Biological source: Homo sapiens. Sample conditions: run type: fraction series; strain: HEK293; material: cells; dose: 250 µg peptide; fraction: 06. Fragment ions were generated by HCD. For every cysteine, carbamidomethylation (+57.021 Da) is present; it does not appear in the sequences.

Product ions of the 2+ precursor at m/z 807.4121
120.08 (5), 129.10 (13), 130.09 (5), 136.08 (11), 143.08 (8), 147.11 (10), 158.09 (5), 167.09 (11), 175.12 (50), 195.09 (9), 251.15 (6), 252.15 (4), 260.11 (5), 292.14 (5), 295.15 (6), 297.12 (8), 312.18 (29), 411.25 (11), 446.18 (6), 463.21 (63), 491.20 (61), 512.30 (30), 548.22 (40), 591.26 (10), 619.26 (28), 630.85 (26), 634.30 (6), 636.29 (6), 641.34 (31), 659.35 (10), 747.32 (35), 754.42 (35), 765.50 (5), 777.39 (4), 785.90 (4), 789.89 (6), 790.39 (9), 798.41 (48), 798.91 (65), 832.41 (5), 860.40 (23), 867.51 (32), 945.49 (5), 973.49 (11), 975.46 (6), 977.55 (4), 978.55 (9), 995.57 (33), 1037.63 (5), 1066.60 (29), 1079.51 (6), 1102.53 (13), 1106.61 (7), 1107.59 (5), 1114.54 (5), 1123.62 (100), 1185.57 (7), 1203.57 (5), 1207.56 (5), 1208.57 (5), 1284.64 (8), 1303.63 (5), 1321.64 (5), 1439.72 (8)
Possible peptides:
- [Gln->pyro-Glu]-QGQGHGAQLLETVHR - 0.99
Molecular formula: C68H108N24O22; Mass error: +1.6 ppm; Share of listed intensity explained: 84%; Taxon: Homo sapiens; Precursor neutral mass: 1612.810 Da
Marked peaks: y1-17 = 158.09, GH-28 internal = 167.09, y1 = 175.12, GH internal = 195.09, y2-17 = 295.15, b3 = 297.12, y2 = 312.18, y3 = 411.25, a5 = 463.21, b5 = 491.20, y4 = 512.30, b6 = 548.22, a7 = 591.26, b7 = 619.26, y11^2 = 630.85, y5 = 641.34, y12^2 = 659.35, b8 = 747.32, y6 = 754.42, precursor-18^2 = 798.41, precursor-17^2 = 798.91, a9 = 832.41, b9 = 860.40, y7 = 867.51, a10 = 945.49, b10 = 973.49, y8-18 = 977.55, y8-17 = 978.55, y8 = 995.57, y9 = 1066.60, b11 = 1102.53, y10-17 = 1106.61, y10 = 1123.62, b12-18 = 1185.57, b12 = 1203.57, b13-18 = 1284.64